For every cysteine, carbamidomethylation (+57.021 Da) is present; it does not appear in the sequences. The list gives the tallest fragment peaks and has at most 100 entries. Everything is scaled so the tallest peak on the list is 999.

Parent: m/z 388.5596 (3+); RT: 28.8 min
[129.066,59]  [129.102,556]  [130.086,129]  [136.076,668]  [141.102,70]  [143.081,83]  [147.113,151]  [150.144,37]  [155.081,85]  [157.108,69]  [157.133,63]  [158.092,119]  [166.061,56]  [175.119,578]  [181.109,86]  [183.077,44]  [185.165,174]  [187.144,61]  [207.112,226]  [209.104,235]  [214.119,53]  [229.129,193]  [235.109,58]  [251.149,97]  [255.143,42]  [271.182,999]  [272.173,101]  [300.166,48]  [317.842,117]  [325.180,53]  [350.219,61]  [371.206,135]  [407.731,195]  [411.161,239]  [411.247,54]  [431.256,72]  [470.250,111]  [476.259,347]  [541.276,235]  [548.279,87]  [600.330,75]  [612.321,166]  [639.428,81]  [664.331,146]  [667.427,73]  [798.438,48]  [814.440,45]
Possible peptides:
- VLHASDLRPR (0.98)
PTMs: none; Chemical formula: C50H86N18O14; Error: -0.1 ppm; Matched intensity: 42%; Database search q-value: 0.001; Source protein: Transcriptional regulator, IclR family (Rmet_3639, Q1LH65); Location: 205-214; Organism: Cupriavidus metallidurans; Neutral mass: 1162.657 Da; Residues the ladder does not order: V1-L2, A4-D6, L7-R8
Interpreted peaks: 271.182 y_4++ | 175.119 y_1 | 476.259 y_8++ | 411.161 HASD internal | 407.731 y_7++ | 185.165 a_2 | 158.092 y_1-NH3 | 317.842 y_8+++ | 272.173 y_2 | 157.108 y_1-H2O | 350.219 b_3 | 411.247 y_3-NH3 | 814.440 y_7 | 255.143 y_2-NH3

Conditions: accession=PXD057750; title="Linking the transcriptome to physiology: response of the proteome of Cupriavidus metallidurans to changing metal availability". The sample was sourced from Cupriavidus metallidurans CH34. Experimental condition: medium: Tris-buffered mineral salt medium with sodium gluconate. Digestion: trypsin. Instrument = Orbitrap Exploris 480; fragmentation = HCD.